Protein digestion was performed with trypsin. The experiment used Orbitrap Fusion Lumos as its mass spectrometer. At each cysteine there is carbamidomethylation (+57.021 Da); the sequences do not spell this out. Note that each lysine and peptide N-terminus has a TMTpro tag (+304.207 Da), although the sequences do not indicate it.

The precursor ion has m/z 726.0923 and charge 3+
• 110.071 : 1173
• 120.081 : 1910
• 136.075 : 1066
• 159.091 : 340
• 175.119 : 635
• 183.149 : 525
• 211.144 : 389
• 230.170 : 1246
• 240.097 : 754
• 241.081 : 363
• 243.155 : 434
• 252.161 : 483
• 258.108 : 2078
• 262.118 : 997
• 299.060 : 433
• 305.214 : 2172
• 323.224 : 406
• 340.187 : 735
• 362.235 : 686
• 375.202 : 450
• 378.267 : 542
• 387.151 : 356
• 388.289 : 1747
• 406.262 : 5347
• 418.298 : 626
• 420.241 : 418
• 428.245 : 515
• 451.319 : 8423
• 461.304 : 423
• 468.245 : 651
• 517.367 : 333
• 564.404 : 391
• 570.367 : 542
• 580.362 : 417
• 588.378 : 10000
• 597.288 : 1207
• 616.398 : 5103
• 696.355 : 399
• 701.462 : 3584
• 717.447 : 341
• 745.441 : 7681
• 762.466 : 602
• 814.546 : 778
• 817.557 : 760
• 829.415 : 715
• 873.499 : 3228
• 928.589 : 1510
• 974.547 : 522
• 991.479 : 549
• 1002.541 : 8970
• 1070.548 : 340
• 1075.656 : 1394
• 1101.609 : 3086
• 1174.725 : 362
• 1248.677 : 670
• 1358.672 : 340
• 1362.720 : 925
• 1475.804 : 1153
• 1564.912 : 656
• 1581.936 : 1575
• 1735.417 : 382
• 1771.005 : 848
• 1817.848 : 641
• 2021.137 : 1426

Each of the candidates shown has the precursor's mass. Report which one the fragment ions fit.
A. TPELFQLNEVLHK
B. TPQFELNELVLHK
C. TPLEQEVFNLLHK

Candidate C, TPLEQEVFNLLHK. Matching b and y ions: 7 for A, 6 for B and 17 for C.

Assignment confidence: 99%
Fragment ions:
- 588.378: y(2)
- 1002.541: b(6)
- 451.319: y(1)
- 745.441: b(4)
- 406.262: b(1)
- 616.398: b(3)
- 701.462: y(3)
- 873.499: b(5)
- 1101.609: b(7)
- 305.214: cleaved tag
- 258.108: int(EQ)
- 120.081: F immonium
- 928.589: y(5)
- 1075.656: y(6)
- 597.288: int(PLEQE)
- 110.071: H immonium
- 1475.804: b(10)
- 262.118: int(FN)
- 1362.720: b(9)
- 1771.005: y(12)
- 814.546: y(4)
- 240.097: int(EQ-H2O)
- 340.187: int(PLE)
- 1248.677: b(8)
- 468.245: int(PLEQ)
- 570.367: y(2)-H2O
- 378.267: a(1)
- 183.149: int(PL-CO)
- 974.547: a(6)
- 375.202: int(FNL)
- 696.355: int(PLEQEV)
- 211.144: int(PL)
- 1174.725: y(7)
- 387.151: int(EQE)
- 717.447: a(4)